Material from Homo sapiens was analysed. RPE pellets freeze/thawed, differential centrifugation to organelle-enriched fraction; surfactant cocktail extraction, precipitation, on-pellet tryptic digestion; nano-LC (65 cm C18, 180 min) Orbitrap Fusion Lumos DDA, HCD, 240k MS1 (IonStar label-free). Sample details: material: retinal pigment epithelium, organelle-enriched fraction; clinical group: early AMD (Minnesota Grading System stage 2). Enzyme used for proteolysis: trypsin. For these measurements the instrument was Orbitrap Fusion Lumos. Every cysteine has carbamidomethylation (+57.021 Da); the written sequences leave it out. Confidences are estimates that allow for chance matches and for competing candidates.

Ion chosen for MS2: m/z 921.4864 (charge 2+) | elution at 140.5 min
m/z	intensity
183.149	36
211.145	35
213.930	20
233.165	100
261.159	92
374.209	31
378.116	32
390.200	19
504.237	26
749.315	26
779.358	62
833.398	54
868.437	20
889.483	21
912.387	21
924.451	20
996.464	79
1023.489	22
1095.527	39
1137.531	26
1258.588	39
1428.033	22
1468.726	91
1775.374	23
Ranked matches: {"LFLPLYVYSLENQDK": 0.99}
Calculated monoisotopic mass: 1840.9611 Da
Precursor mass error: -1.5 ppm
Bond coverage: 8 of 14
Taxon: Homo sapiens
Peak labels: int(LP-CO) = 183.149, int(LP) = 211.145, a2 = 233.165, b2 = 261.159, int(PLY) = 374.209, y3 = 390.200, y4 = 504.237, y7 = 833.398, y8 = 996.464, y9 = 1095.527, y10 = 1258.588, y12 = 1468.726